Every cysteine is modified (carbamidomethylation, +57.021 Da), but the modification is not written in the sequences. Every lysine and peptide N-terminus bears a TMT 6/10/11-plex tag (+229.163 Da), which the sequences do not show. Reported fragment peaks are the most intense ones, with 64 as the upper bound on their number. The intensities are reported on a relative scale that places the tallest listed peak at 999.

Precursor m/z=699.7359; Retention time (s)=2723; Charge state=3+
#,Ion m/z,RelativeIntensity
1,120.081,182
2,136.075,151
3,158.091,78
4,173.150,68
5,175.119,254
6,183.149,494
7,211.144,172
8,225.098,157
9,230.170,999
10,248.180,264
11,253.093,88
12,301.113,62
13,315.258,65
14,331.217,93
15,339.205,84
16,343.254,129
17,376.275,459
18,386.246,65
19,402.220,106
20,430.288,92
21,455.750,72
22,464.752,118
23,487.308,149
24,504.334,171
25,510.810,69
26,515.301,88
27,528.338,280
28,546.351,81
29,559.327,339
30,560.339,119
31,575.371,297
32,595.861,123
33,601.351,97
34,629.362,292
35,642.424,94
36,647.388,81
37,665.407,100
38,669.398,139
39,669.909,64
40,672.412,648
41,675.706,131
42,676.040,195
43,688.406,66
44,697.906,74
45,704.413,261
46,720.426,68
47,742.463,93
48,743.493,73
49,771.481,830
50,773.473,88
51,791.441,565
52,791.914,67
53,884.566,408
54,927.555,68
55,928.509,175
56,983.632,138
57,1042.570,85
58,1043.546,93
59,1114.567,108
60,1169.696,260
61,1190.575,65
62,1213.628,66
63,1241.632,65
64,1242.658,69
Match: TVELVIVADHSEAQK, confident
Mods: only the fixed ones | Chemical formula: C87[13C]8H159N21[15N]2O29 | Calculated monoisotopic mass: 2096.1883 Da | Cleavages seen: 13 of 14 | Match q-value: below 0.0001 | From protein: Disintegrin and metalloproteinase domain-containing protein 15 (ADAM15, Q13444) | Residues: 214-228 | Precursor neutral mass: 2096.186 Da
Ions assigned:
ion	m/z
tag ion	230.17
b5	771.48
b4	672.41
y5	791.44
y1	376.28
b6	884.57
b3	559.33
y3	575.37
y4	704.41
b9	1169.70
y6	928.51
y2	504.33
int HS	225.10
y2-NH3	487.31
b7	983.63
y6++	464.75
y8	1114.57
b1	331.22
b2	430.29
int DH	253.09
y6-H2O++	455.75
y9	1213.63

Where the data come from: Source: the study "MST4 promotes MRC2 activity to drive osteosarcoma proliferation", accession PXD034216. In terms of species, the sample is from Homo sapiens. The digestion used trypsin. Instrument: Orbitrap Fusion (fragmentation by HCD).